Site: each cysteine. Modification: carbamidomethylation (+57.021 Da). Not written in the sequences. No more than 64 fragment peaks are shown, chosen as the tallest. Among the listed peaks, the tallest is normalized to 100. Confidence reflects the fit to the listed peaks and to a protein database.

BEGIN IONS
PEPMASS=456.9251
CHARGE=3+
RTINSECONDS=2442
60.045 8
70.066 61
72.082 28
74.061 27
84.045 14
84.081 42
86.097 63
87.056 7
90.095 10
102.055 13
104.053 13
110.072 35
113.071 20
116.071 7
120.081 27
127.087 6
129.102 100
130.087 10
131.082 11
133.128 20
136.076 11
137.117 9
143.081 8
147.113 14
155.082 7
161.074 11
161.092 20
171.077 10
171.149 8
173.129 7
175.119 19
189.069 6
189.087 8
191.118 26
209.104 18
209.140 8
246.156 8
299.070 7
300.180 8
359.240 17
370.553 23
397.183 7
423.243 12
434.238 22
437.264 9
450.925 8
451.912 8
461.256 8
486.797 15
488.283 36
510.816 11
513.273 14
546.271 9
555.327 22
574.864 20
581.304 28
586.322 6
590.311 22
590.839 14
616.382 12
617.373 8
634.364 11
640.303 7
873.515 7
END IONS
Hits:
- TSAHVSGIKELAR	confident
Molecular formula: C58H101N19O19 | Matched intensity: 46% | Protein match: Cohesin subunit SA-1 (STAG1, Q8WVM7) | Location: 945-957 | Species: Homo sapiens | Precursor neutral mass: 1367.753 Da | Order taken from the database: S6-G7
Assigned peaks:
S immonium: 60.045
V immonium: 72.082
a1+: 74.061
E-H2O immonium: 84.045
K-NH3 immonium: 84.081
L/I immonium: 86.097
E immonium: 102.055
H immonium: 110.072
a2+: 161.092
b2-H2O+: 171.077
y1+: 175.119
b2+: 189.087
y2+: 246.156
y5-NH3++: 300.180
y3+: 359.240
y10+++: 370.553
b4+: 397.183
y12+++: 423.243
y8++: 437.264
precursor-H2O+++: 450.925
y9++: 486.797
y4+: 488.283
y10++: 555.327
y11++: 590.839
y5+: 616.382
y12++: 634.364
b7+: 640.303
y8+: 873.515

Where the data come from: Sampled organism(s): Homo sapiens. The sample: strain: U2OS; material: cells; method: SILAC labelling, Q Exactive. Proteolytic enzyme: trypsin. The data were collected using HCD fragmentation.